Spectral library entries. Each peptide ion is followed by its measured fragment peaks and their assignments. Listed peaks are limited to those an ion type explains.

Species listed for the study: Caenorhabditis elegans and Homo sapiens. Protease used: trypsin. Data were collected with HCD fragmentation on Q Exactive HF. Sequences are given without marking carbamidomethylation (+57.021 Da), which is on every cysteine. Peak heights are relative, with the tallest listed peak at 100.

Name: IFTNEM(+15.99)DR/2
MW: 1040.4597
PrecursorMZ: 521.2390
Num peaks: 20
74.061 19 immonium T
84.045 10 immonium E-H2O
86.097 100 immonium L/I
87.056 5 immonium N
88.040 6 immonium D
102.056 11 immonium E
112.087 5 immonium R-NH3
120.081 56 immonium F
158.092 6 y1-NH3
175.119 28 y1
233.165 34 a2
261.158 8 b2
290.144 3 y2
373.180 3 y3-CH4SO
437.177 4 y3
512.241 5 precursor-H2O++
680.264 8 y5
717.317 28 y6-CH4SO
781.318 17 y6
928.379 7 y7
Probability correct: 99%

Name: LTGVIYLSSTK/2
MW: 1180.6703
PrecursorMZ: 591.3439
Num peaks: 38
84.081 11 immonium K-NH3
86.097 100 immonium L/I
129.102 26 y1-H2O
130.087 8 y1-NH3
136.076 23 immonium Y
147.113 15 y1
157.097 3 int(GV)
159.077 6 int(TG)
173.128 3 int(LS-CO)
185.165 5 int(VI-CO)
187.144 49 a2
189.087 3 int(ST)
197.129 13 b2-H2O
201.123 5 int(LS)
213.160 3 int(VI)
215.139 27 b2
230.151 5 y2-H2O
240.134 3 int(TGV-H2O)
248.161 8 y2
249.160 8 int(IY-CO)
254.150 28 b3-H2O
258.145 13 int(TGV)
270.181 11 int(GVI)
277.154 10 int(IY)
335.193 11 y3
343.234 15 a4
353.219 3 b4-H2O
364.188 3 int(YLS)
371.232 7 b4
390.241 2 int(IYL)
404.216 2 y4-H2O
422.225 23 y4
535.310 14 y5
698.373 28 y6
811.459 27 y7
910.525 3 y8
967.548 24 y9
1068.595 8 y10
Probability correct: 99%